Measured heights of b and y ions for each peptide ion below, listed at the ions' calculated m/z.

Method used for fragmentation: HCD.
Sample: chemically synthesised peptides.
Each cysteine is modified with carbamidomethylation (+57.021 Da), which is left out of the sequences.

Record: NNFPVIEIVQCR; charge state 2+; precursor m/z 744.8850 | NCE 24
1113.609,100 [y9+]
376.162,44 [b3+]
229.093,41 [b2+]
630.842,20 [y10++]
557.308,19 [y9++]
804.403,16 [y6+]
917.487,13 [y7+]
675.361,7 [y5+]
1260.677,7 [y10+]
463.208,6 [y3+]
562.277,6 [y4+]
1016.556,6 [y8+]
335.150,3 [y2+]
685.367,3 [b6+]
572.283,2 [b5+]
814.409,2 [b7+]
927.493,2 [b8+]

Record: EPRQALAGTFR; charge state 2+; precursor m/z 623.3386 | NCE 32
558.817,100 [y10++]
175.119,4 [y1+]
551.294,3 [y5+]
863.473,3 [y8+]
480.257,2 [y4+]
510.291,2 [y9++]
664.378,2 [y6+]
735.415,2 [y7+]

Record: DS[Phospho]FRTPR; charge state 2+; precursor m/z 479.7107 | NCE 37
373.219,100 [y3+]
272.172,44 [y2+]
175.119,42 [y1+]
338.698,38 [y5++]
265.164,9 [y4++]